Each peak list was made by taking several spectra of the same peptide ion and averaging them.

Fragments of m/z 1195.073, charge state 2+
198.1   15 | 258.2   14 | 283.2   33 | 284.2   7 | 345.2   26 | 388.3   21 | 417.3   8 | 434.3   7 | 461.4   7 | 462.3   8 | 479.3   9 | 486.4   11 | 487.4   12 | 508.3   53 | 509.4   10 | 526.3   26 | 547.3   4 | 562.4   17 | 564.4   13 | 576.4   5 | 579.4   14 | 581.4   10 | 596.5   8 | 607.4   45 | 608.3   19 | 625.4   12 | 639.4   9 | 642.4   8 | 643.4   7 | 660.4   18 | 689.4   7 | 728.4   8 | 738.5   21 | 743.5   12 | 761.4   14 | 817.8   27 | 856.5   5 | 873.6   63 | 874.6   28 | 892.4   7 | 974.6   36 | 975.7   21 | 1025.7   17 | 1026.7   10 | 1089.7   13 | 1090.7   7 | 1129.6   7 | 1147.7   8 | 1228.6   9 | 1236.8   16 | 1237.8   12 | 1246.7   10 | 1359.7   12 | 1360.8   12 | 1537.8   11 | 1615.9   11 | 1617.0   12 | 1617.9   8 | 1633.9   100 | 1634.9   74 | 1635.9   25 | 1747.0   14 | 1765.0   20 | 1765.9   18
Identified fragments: y3 (388.3), y4 (487.4), y6 (689.4), y8 (873.6), y9 (974.6), y10 (1089.7), y11 (1236.8), y15 (1633.9), y15++ (817.8), y16 (1765.0), b4 (526.3), b5 (625.4), y2-NH3 (258.2), y8-NH3 (856.5), y15-H2O (1615.9), y16-H2O (1747.0), b4-H2O (508.3), b5-H2O (607.4), b6-H2O (738.5), b8-H2O (892.4), a2 (283.2), a6 (728.4), y8 isotope (874.6), y9 isotope (975.7), y10 isotope (1090.7), y11 isotope (1237.8), y15-H2O isotope (1617.0), y15 isotope (1634.9), y16 isotope (1765.9)
Possible identities:
  YFNTVMPGQDFDTPSTTVIQK (99%)
Modifications: none
Elemental formula: C107H161N25O35S
Intensity explained: 65%
Order taken from the database: Y1-T4, P7-D10, P14-S15, I19-K21

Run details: The sample was sourced from Zea mays. Frag. method: HCD. Fragment tolerance: 0.5 m/z.